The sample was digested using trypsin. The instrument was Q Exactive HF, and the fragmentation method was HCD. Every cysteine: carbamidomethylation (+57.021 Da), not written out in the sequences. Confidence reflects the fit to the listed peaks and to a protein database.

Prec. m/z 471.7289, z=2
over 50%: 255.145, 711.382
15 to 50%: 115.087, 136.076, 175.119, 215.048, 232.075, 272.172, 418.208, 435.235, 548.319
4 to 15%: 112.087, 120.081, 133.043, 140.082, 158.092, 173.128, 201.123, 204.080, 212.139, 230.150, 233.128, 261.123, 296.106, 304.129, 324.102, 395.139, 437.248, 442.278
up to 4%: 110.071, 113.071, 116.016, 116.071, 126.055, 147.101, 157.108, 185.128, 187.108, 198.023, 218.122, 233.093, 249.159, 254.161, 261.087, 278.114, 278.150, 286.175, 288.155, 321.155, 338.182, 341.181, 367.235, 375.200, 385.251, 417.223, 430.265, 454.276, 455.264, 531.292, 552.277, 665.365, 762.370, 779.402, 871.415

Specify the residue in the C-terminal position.
That is arginine (R).

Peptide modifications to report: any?
No, nothing to report.

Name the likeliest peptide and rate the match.
ACYLPYR
Confidence: confident, 99%

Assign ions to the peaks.
m/z 112.087: imm(R-17)
m/z 133.043: imm(C(cam))
m/z 136.076: imm(Y)
m/z 157.108: y1-18
m/z 158.092: y1-17
m/z 175.119: y1
m/z 204.080: a2
m/z 232.075: b2
m/z 233.128: int(PY-28)
m/z 261.123: int(PY)
m/z 296.106: int(CY-28)
m/z 321.155: y2-17
m/z 324.102: int(CY)
m/z 338.182: y2
m/z 395.139: b3
m/z 417.223: y3-18
m/z 418.208: y3-17
m/z 435.235: y3
m/z 531.292: y4-17
m/z 548.319: y4
m/z 711.382: y5
m/z 871.415: y6

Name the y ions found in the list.
y1, y2, y3, y4, y5 and y6.

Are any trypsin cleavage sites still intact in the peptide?
None.

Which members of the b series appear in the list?
b2 and b3.